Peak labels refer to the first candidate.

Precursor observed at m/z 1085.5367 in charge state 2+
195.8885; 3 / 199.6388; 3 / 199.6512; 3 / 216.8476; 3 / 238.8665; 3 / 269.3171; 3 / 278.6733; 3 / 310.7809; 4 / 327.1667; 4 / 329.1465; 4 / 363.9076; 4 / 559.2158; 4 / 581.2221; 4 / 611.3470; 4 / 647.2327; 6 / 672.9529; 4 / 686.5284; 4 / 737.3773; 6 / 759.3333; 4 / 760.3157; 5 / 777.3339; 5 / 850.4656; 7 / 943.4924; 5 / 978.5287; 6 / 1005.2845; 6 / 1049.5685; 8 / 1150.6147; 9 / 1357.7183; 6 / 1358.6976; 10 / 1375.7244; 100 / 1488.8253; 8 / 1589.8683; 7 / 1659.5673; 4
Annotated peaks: 737.3773: y(6); 850.4656: y(7) +L; 978.5287: y(8) +Q; 1049.5685: y(9) +A; 1150.6147: y(10) +T; 1375.7244: y(12) +PQ; 1488.8253: y(13) +L; 1589.8683: y(14) +T; 581.2221: b(5); 1357.7183: y(12)-H2O; 1358.6976: y(12)-NH3; 777.3339: b(7)-H2O; 327.1667: internal PQT
Proposed sequence: STDNYTLPQTAQLNSFLEK
How sure: probable, 90%
Mods: none; Formula: C95H148N24O34; Monoisotopic mass: 2169.0590 Da; Precursor error: -0.1 ppm; Cleavages seen: 8 of 18; From protein: mRNA-binding protein PUF2 (PUF2, Q12221); Residues: 198-216; Observed mass: 2169.059 Da

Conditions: The sample derives from Saccharomyces cerevisiae. Experimental condition: material: affinity pull-down eluate. The digestion used trypsin. The instrument was Orbitrap Fusion Lumos. The peak lists were processed by MaxQuant, which moves fragments of known charge to their 1+ m/z.